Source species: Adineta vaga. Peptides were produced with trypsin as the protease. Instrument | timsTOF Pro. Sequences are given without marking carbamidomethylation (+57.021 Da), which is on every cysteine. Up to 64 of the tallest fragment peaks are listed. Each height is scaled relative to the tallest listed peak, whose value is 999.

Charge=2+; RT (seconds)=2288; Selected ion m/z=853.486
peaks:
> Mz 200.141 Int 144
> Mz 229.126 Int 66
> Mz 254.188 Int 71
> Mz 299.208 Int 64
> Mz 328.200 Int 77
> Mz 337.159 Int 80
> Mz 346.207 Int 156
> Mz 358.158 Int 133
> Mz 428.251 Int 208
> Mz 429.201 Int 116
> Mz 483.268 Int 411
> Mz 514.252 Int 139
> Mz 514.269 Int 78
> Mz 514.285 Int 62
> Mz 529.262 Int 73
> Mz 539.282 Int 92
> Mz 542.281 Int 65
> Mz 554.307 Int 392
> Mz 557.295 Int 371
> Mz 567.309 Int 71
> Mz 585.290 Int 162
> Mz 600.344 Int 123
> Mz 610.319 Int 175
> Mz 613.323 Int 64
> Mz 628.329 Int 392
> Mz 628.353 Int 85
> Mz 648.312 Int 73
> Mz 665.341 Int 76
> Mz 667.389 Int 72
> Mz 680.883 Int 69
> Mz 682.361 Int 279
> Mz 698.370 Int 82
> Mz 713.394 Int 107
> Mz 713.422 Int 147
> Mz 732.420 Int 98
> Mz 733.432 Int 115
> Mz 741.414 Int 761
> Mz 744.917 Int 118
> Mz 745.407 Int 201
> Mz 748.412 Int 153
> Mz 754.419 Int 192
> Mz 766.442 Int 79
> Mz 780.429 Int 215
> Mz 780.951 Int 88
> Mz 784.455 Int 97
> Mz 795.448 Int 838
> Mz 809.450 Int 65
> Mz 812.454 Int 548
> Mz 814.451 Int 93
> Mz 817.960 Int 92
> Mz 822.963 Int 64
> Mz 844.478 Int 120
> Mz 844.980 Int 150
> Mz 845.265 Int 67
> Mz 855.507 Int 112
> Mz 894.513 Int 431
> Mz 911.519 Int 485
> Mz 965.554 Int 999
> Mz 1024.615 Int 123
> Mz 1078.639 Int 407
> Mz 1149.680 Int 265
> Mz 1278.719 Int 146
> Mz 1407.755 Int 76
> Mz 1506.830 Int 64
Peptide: AKVEEAIAVLQAHQAK [secure]
Mods: none; Molecular formula: C75H128N22O23; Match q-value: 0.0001; Observed mass: 1704.957 Da; Residues the ladder does not order: none
Identified fragments:
200.141,b2
299.208,b3
328.200,y3-H2O
337.159,internal QAH
346.207,y3
428.251,b4
429.201,internal VEEA
483.268,y4
539.282,b5-H2O
554.307,y5
557.295,b5
610.319,b6-H2O
628.329,b6
665.341,y6-NH3
680.883,b13++
682.361,y6
713.422,a7
741.414,b7
744.917,b14++
745.407,y14-NH3++
780.429,b15++
784.455,a8
795.448,y7
809.450,y15-NH3++
812.454,b8
817.960,y15++
844.478,precursor-H2O++
844.980,precursor-NH3++
894.513,y8
911.519,b9
965.554,y9
1024.615,b10
1078.639,y10
1149.680,y11
1278.719,y12
1407.755,y13
1506.830,y14